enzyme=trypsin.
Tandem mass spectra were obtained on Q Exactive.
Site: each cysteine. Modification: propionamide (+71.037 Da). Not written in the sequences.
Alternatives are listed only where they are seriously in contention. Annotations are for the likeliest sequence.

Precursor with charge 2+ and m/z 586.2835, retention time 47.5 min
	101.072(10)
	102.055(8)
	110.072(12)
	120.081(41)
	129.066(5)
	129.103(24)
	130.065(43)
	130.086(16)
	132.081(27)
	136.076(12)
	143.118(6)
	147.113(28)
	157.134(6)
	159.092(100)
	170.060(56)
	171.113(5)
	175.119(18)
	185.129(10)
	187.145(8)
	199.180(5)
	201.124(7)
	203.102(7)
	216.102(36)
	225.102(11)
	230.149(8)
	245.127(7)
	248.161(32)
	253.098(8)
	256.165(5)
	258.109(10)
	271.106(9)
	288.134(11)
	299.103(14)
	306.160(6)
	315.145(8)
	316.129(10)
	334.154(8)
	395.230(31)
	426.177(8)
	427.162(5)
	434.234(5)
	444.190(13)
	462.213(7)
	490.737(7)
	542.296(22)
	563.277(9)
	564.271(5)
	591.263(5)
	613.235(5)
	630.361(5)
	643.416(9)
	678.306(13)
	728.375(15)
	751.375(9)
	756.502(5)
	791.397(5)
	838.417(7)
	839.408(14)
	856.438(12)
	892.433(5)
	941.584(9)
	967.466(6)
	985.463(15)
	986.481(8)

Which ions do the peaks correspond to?
| m/z | ion |
|---|---|
| 147.113 | y1+ |
| 248.161 | y2+ |
| 395.230 | y3+ |
| 542.296 | y4+ |
| 728.375 | y5+ |
| 856.438 | y6+ |
| 316.129 | b2+ |
| 444.190 | b3+ |
| 129.103 | y1-H2O+ |
| 130.086 | y1-NH3+ |
| 230.149 | y2-H2O+ |
| 838.417 | y6-H2O+ |
| 839.408 | y6-NH3+ |
| 967.466 | y7-H2O+ |
| 426.177 | b3-H2O+ |
| 427.162 | b3-NH3+ |
| 613.235 | b4-NH3+ |
| 288.134 | a2+ |
| 258.109 | int EQ |
| 306.160 | int WF-CO |
| 315.145 | int QW |
| 334.154 | int WF |
| 462.213 | int QWF |
| 101.072 | immonium Q |
| 102.055 | immonium E |
| 120.081 | immonium F |
| 159.092 | immonium W |

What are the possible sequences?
{"WEQWFFTK": 0.99}

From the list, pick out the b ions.
b2 and b3.

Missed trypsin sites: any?
Count: 0.